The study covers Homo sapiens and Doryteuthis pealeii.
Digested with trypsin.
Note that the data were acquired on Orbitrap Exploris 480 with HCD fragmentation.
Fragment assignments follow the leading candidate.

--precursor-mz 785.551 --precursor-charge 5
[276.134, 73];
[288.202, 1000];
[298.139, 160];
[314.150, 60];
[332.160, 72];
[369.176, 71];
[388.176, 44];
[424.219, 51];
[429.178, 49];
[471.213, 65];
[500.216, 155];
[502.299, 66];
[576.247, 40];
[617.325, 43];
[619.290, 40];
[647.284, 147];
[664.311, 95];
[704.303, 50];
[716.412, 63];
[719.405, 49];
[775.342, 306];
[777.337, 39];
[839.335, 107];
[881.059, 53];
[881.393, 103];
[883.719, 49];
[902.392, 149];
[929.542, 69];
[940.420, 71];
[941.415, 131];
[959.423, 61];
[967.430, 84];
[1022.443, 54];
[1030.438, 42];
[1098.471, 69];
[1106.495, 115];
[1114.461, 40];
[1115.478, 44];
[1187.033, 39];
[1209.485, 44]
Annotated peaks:
288.202,y2+
775.342,b7+
298.139,b3+
500.216,b5+
902.392,y23+++
647.284,b6+
941.415,b9-H2O+
1106.495,b10+
839.335,y6+
967.430,y7+
276.134,int FQ
332.160,int PSF
369.176,b4+
1098.471,y8+
502.299,y4+
959.423,b9+
314.150,int PSF-H2O
1022.443,y16++
704.303,int PEAMFQ
429.178,int PEAM
617.325,y5+
576.247,int PEAMF
619.290,a6+
Interpretation: APEAMFQPSFLGM[+15.9949]ESAGIHETTYNSIMKC[+119.0041]DVDIR (0.30); or APEAMFQPSFLGMESAGIHETTYNSIM[+15.9949]KC[+119.0041]DVDIR (0.10)
Too few site-determining ions to place the modification firmly.
Precursor neutral mass: 3922.719 Da